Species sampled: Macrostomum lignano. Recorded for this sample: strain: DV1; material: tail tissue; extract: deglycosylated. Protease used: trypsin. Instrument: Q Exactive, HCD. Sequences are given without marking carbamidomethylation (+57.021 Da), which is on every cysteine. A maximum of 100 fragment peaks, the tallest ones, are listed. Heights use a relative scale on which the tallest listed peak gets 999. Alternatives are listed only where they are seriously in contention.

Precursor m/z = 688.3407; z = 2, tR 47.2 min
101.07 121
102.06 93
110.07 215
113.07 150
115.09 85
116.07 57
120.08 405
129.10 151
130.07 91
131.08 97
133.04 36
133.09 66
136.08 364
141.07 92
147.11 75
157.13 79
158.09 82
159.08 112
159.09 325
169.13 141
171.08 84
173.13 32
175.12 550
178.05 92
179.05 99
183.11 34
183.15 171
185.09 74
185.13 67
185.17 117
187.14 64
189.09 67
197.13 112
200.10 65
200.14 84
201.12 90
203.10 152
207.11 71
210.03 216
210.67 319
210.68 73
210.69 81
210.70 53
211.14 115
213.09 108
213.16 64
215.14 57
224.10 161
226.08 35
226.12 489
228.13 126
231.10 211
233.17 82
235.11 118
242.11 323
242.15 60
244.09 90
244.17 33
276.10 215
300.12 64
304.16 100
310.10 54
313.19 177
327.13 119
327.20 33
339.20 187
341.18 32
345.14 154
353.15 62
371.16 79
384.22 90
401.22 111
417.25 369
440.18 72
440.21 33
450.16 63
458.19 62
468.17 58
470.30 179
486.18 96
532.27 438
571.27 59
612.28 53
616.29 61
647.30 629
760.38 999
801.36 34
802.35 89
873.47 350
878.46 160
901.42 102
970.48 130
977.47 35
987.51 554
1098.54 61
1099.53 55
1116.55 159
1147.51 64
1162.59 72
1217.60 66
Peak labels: 175.12: y_1 +R; 304.16: y_2 +E; 417.25: y_3 +L; 532.27: y_4 +D; 647.30: y_5 +D; 760.38: y_6 +L; 873.47: y_7 +L; 987.51: y_8 +N; 1116.55: y_9 +E; 1217.60: y_10 +T; 159.08: b_2 +AS; 616.29: b_6; 158.09: y_1-NH3; 970.48: y_8-NH3; 1098.54: y_9-H2O; 1099.53: y_9-NH3; 141.07: b_2-H2O; 242.11: b_3-H2O; 371.16: b_4-H2O; 486.18: b_5-NH3; 131.08: a_2; 327.13: internal TEN-H2O; 345.14: internal TEN; 102.06: E immonium
Peptide call: ASTENLLDDLER - 99%
Modifications: none
Calculated monoisotopic mass: 1374.6627 Da
Precursor mass error: +3.0 ppm
Bonds covered: 10 of 11
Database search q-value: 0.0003